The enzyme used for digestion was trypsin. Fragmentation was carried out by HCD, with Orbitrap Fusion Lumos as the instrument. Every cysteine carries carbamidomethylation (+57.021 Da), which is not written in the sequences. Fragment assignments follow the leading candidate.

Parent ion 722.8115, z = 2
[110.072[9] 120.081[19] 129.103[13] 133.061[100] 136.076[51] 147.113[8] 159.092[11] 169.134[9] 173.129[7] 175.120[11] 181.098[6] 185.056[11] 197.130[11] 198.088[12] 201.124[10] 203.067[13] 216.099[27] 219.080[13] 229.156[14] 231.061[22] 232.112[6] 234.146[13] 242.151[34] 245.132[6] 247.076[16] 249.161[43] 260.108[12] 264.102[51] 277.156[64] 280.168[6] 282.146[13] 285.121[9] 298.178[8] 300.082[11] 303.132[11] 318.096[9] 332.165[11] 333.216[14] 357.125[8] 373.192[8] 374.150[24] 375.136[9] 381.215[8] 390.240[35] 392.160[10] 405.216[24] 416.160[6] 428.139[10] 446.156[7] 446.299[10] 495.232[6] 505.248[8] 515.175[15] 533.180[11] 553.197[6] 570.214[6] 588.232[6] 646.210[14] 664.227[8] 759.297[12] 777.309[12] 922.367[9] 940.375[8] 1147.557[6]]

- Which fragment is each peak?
  133.061,y(1)
277.156,int LY
136.076,imm. Y
264.102,y(2)
249.161,int LY-CO
390.240,int LYL
242.151,int LQ
216.099,int SQ
405.216,int YLQ
374.150,y(3)-H2O
231.061,b(2)
247.076,y(2)-NH3
515.175,b(5)-H2O
646.210,b(6)-H2O
203.067,a(2)
219.080,int SM
777.309,b(7)
198.088,int SQ-H2O
260.108,int QM
759.297,b(7)-H2O
332.165,int SML
303.132,int SQS
533.180,b(5)
300.082,b(3)-H2O
392.160,y(3)
428.139,b(4)-H2O
375.136,y(3)-NH3
285.121,int SQS-H2O
318.096,b(3)
922.367,b(8)-H2O
940.375,b(8)
505.248,y(4)
664.227,b(6)
373.192,int LQM
446.156,b(4)
495.232,int SMLY
232.112,int QM-CO
245.132,int ML

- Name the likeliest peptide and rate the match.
  DDSQSMLYLQMN, near certain, 99%

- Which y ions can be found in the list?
  y1, y2, y3 and y4.

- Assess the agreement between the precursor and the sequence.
  Calculated m/z: 722.8078; error: +5.1 ppm.

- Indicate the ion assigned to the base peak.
  m/z 133.061 = y(1); the last residue (N), charge 1+.